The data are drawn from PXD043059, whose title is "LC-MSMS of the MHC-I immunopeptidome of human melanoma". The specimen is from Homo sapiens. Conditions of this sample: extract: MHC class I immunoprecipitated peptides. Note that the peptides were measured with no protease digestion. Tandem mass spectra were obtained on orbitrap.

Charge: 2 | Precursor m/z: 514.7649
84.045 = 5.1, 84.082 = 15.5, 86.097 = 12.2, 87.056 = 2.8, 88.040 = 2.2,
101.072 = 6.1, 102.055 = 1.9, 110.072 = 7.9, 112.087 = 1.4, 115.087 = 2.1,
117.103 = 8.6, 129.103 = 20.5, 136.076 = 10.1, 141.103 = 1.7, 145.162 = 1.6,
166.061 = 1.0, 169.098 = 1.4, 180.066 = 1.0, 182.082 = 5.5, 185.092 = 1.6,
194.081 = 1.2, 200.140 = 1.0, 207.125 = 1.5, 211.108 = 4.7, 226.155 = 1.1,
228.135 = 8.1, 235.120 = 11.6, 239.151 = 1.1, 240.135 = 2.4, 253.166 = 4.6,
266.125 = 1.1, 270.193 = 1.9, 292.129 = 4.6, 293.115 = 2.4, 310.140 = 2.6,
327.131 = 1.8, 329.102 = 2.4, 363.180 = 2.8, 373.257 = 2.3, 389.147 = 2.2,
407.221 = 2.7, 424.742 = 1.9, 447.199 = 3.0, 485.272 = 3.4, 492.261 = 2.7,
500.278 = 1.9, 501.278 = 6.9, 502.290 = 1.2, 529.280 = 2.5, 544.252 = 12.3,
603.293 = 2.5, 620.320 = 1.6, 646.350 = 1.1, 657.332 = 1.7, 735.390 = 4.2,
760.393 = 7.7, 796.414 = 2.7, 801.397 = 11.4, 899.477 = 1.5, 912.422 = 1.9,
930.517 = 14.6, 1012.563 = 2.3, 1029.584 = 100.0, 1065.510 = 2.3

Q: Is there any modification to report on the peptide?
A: Negative.

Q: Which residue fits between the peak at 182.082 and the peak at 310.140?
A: A gap of 128.058 fits glutamine (Q), residue mass 128.059.

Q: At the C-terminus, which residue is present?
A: It is tyrosine (Y).

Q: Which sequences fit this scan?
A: VQKEPHQY
P(correct): 99%

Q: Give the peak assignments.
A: 182.08 y1 | 310.14 y2 | 447.20 y3 | 544.25 y4 | 801.40 y6 | 228.14 b2 | 485.27 b4 | 292.13 y2-H2O | 293.12 y2-NH3 | 912.42 y7-NH3 | 211.11 b2-NH3 | 200.14 a2 | 363.18 internal PHQ | 84.05 immonium E-H2O | 84.08 immonium K-NH3 | 101.07 immonium Q | 102.06 immonium E | 110.07 immonium H | 136.08 immonium Y

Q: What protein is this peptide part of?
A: GTP-binding protein GEM (GEM, P55040), residues 33 to 40.

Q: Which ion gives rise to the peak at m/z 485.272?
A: Peak at m/z 485.272, assigned b4: the first 4 residues (VQKE), charge 1+.

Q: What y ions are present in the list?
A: y1, y2, y3, y4 and y6.